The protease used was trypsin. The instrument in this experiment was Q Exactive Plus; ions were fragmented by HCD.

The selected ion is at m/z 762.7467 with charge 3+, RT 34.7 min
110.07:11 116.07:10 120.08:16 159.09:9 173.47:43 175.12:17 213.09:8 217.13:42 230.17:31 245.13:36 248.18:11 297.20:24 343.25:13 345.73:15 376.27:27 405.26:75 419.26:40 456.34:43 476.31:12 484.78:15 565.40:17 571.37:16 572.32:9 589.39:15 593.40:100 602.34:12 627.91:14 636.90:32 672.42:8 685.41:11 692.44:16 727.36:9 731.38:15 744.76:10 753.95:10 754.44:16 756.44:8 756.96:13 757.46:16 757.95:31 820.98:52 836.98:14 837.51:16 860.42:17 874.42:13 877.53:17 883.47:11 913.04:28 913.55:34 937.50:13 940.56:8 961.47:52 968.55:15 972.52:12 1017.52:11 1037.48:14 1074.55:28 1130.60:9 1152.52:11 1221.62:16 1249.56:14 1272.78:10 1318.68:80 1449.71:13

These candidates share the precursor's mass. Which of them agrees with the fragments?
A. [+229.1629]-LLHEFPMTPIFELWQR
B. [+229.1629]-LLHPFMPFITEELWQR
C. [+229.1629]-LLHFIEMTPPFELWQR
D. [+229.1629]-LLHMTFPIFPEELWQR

(B)
Looking at matched b and y ions, we get 8 for A, 19 for B, 8 for C and 9 for D.

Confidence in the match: 99%
Fragment matches:
ion	m/z
imm H	110.07
imm F	120.08
imm W	159.09
y1	175.12
whole tag	230.17
y3^2	245.13
b3^2	297.20
b1	343.25
b4^2	345.73
b5^2	419.26
b2	456.34
b6^2	484.78
a3	565.40
b3	593.40
y4	602.34
y5	731.38
b5	837.51
y6	860.42
a6	940.56
y7	961.47
b6	968.55
y8	1074.55
y9	1221.62
y10	1318.68
y11	1449.71